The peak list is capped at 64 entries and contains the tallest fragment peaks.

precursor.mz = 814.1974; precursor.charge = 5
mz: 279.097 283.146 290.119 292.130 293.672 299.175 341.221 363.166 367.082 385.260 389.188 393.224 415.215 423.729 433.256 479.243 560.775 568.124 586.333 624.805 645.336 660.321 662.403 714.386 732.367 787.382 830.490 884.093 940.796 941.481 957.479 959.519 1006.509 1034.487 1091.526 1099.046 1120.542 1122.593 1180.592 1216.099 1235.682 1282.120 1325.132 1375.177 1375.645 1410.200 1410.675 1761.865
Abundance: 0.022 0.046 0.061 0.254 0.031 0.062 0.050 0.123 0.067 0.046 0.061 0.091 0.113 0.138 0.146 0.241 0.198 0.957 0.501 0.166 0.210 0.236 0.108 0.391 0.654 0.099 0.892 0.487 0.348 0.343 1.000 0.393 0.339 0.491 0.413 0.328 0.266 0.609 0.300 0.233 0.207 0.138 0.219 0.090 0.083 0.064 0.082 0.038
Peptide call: LYRPDSPQYQAVSMAYGEHLMQEHLYEPAGLVFAR
Probability correct: 99%
Chemical formula: C184H272N48O53S2
Theoretical neutral mass: 4065.9506 Da
Cleavages seen: 17 of 34
From protein: Elongator complex protein 1 (Elp1, Q7TT37)
Position in protein: 978-1012
Species: Mus musculus
Fragment annotation: 393.224 y3, 662.403 y6, 830.490 y8, 1122.593 y10, 1235.682 y11, 1099.046 y19^2, 787.382 y20^3, 1216.099 y21^2, 1325.132 y23^2, 433.256 b3, 645.336 b5, 732.367 b6, 415.215 b7^2, 957.479 b8, 479.243 b8^2, 1120.542 b9, 560.775 b9^2, 624.805 b10^2, 660.321 b11^2, 290.119 internal-SMA, 292.130 internal-QY, 341.221 internal-AGLV, 363.166 internal-YQA, 389.188 internal-AVSM

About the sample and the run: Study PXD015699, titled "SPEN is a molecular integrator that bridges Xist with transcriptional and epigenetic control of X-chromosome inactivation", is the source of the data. Sample origin: Mus musculus. Recorded for this sample: material: nuclear extract; extract: GFP-trap immunoprecipitate. Proteins were subjected to digestion with trypsin. The instrument in this experiment was Q Exactive HF-X; ions were fragmented by HCD.